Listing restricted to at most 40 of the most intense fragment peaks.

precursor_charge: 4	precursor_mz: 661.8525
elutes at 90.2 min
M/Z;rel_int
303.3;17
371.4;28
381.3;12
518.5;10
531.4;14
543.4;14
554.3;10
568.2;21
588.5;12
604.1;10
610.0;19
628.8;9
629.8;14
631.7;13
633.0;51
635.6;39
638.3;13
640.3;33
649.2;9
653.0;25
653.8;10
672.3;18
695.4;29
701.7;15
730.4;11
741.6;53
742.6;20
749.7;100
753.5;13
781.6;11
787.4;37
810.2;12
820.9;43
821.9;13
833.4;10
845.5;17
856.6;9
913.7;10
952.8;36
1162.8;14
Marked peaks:
303.3	y2 +QR
531.4	y4 +LD
741.6	y6 +PL
856.6	y7 +D
730.4	y10 2+ +LK[TMTpro]G
845.5	y12 2+ +DD
695.4	y16 3+
749.7	y17 3+ +Y
820.9	y19 3+ +TL
952.8	b15 2+
635.6	b15 3+
381.3	b4-H2O
1162.8	b19-H2O 2+
371.4	y6 2+ or a4
787.4	y18 3+ or y11 2+
913.7	y8 or y13 2+
742.6	y6 iso1
Likeliest peptide: SPTLYGISHDDLK[TMTpro]GDPLLDQR
Probability correct: 0.99
Other contenders: none
Molecular formula: C110[13C]7H187N29[15N]2O38 | Precursor error: -0.8 ppm | Explained intensity: 57% | Bonds covered: 9 of 20 | Species: Homo sapiens

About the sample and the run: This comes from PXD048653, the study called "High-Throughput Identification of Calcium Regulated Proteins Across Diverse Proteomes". Sample species: Homo sapiens. Digest: trypsin. Mass spectrometer Orbitrap Eclipse, fragmentation CID. Expect fragment mass errors of up to 0.5 m/z.